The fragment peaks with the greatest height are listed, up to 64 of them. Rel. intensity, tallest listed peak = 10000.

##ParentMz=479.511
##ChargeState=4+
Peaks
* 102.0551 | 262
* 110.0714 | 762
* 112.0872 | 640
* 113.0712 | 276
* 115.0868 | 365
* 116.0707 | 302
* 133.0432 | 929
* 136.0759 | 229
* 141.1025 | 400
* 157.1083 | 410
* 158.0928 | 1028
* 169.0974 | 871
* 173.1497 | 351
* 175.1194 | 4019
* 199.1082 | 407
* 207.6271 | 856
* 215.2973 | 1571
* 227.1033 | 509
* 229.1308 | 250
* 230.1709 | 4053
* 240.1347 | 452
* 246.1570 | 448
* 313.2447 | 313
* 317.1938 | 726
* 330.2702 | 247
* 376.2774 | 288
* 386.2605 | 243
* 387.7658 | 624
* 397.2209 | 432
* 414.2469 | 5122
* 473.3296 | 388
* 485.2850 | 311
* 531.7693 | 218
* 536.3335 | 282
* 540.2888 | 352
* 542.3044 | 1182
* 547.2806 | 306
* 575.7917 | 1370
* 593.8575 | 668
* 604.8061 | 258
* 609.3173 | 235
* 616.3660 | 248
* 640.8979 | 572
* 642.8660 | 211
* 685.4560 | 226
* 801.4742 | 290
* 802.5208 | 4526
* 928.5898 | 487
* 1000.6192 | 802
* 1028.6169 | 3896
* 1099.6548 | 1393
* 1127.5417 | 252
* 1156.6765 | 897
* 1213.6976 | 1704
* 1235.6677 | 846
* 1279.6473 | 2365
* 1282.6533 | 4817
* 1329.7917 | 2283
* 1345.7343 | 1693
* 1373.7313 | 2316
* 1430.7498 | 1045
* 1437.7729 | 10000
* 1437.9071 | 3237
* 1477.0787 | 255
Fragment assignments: 175.1194 y1, 246.1570 y2, 317.1938 y3, 414.2469 y4, 207.6271 y4²⁺, 485.2850 y5, 542.3044 y6, 802.5208 b3, 1028.6169 b5, 1099.6548 b6, 1156.6765 b7, 1213.6976 b8, 1373.7313 b9, 1430.7498 b10, 157.1083 y1-H2O, 158.0928 y1-NH3, 229.1308 y2-NH3, 397.2209 y4-NH3, 1000.6192 a5, 1345.7343 a9, 240.1347 int(APA), 102.0551 imm E, 112.0872 imm R-NH3, 133.0432 imm C(cam), 230.1709 intact tag
Potential peptides:
- (+229.16)-SQK(+229.16)PEAGGC(+57.02)GAPAAR, almost certain, 99%
Modified residues: a TMT 6/10/11-plex tag on the N-terminus, a TMT 6/10/11-plex tag on K3 and carbamidomethylation on C9; Elemental formula: C74[13C]8H137N23[15N]2O25S; Calculated monoisotopic mass: 1914.0147 Da; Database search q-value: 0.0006; Protein: TBC1 domain family member 4 (TBC1D4, O60343); Location: 66-80; Protein's organism: Homo sapiens; Observed mass: 1914.015 Da; Order taken from the database: S1-K3, P4-E5

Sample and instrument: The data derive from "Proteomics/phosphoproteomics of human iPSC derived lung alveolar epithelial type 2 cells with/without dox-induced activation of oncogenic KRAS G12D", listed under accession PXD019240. Taxon: Homo sapiens. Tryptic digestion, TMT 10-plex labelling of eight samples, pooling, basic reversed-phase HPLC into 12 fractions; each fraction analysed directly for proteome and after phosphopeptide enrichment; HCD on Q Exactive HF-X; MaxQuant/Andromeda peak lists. Sample conditions: strain: iPSC line with NKX2-1 GFP and SFTPC tdTomato reporters; material: iPSC-derived alveolar epithelial type 2 cells; genotype: doxycycline-inducible KRAS G12D in AAVS1; extract: whole proteome; tmt mix: doxycycline vs vehicle. Digestion was done with trypsin. These spectra were measured on Q Exactive HF-X. Note that fragments of known charge are reported as if singly charged.